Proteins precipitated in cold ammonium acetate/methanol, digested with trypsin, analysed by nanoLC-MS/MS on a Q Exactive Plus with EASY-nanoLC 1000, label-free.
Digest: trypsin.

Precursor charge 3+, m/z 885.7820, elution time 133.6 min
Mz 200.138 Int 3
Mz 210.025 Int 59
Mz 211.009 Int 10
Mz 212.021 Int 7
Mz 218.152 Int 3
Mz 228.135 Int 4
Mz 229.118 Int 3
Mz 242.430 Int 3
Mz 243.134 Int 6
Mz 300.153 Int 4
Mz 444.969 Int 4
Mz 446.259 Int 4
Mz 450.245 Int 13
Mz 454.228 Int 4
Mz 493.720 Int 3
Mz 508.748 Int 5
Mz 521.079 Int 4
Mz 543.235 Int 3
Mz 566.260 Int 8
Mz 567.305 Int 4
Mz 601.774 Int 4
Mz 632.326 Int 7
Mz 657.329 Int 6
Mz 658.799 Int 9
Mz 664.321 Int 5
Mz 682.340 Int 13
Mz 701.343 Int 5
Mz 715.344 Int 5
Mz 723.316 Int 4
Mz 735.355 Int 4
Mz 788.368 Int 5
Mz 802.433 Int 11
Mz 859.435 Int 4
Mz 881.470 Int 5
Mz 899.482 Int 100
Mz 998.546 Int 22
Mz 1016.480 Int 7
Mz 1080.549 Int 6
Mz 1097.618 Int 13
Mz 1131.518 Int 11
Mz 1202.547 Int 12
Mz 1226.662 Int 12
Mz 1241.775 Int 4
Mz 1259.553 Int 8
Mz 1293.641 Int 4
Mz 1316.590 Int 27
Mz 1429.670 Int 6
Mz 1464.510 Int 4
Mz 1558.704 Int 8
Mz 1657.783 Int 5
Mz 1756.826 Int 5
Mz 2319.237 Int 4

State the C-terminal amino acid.
K = lysine.

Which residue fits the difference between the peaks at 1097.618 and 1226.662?
A difference of 129.044 is observed; it matches glutamate (E), residue mass 129.043.

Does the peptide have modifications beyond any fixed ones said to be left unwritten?
Modifications to report: none.

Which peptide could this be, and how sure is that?
ANRISDMVEDAGGLEVVPGLGELDAK (0.99)

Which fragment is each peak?
200.138,y2-18
218.152,y2
228.135,int(GGL)
229.118,int(VE)
243.134,int(LE)
300.153,int(GLE)
446.259,y4
450.245,y9^2
454.228,int(PGLGE)
508.748,b9^2
566.260,b10^2
601.774,b11^2
632.326,y6
657.329,b6
658.799,b13^2
715.344,b14^2
788.368,b7
802.433,y8
881.470,y9-18
899.482,y9
998.546,y10
1016.480,b9
1097.618,y11
1131.518,b10
1202.547,b11
1226.662,y12
1259.553,b12
1316.590,b13
1429.670,b14
1558.704,b15
1657.783,b16
1756.826,b17